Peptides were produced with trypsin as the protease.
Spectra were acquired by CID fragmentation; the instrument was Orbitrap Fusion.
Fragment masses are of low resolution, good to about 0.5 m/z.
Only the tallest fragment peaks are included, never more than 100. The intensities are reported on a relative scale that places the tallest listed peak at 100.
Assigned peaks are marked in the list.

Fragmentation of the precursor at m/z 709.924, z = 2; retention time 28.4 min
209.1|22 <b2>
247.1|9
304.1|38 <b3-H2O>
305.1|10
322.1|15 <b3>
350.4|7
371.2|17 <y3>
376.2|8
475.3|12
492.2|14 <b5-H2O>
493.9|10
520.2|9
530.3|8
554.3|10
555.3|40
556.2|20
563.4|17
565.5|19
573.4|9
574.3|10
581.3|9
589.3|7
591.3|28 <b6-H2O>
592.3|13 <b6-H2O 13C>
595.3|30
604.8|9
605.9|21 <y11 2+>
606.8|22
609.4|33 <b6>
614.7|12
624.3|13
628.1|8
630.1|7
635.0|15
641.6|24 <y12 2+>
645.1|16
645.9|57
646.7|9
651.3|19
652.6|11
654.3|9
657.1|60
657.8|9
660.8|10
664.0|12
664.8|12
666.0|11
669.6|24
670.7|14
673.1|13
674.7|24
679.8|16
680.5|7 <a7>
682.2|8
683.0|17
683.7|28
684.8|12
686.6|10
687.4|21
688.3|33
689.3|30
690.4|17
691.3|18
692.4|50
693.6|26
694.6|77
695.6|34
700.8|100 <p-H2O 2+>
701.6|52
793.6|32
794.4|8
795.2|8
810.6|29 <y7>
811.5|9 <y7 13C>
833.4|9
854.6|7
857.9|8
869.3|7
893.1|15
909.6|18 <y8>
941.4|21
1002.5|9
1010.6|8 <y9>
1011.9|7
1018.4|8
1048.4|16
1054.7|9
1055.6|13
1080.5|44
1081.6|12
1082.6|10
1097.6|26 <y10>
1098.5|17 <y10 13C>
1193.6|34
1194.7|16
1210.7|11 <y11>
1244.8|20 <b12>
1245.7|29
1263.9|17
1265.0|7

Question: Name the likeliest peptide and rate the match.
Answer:
1. HAISTVVPSRPVR (confident)

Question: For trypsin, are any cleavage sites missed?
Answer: Missed sites: 0.

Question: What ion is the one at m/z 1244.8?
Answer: You are looking at b12 at m/z 1244.8, which corresponds to the first 12 residues (HAISTVVPSRPV), charge 1+.